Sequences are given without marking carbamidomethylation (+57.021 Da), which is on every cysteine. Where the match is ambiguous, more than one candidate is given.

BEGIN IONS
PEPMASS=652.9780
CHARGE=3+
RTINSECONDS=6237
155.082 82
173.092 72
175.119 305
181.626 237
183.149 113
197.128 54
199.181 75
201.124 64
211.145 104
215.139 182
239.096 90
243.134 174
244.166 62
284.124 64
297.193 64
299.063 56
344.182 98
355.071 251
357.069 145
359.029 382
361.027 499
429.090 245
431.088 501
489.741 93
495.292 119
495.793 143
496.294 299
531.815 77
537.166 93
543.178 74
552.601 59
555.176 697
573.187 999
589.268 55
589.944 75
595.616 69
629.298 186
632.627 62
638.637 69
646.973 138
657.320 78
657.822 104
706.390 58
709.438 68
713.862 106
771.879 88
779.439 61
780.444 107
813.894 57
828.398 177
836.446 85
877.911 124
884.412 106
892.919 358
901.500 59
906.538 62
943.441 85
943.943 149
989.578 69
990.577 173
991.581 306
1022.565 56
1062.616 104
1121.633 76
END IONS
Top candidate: unknown

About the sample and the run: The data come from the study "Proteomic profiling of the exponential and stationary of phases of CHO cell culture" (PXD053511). In terms of species, the sample is from Cricetulus griseus. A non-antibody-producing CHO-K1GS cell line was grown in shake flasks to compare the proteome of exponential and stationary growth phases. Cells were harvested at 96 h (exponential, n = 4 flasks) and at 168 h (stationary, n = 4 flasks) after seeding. Sample details: strain: CHO-K1GS (non-antibody producing); material: cell pellet; medium: CD FortiCHO with 4 mM L-glutamine; treatment: cycloheximide before harvest; dose: 100 µg/ml for 5 min; time: 96 h (exponential phase). Protein digestion was performed with trypsin. Fragment spectra were generated by HCD and measured on Orbitrap Eclipse.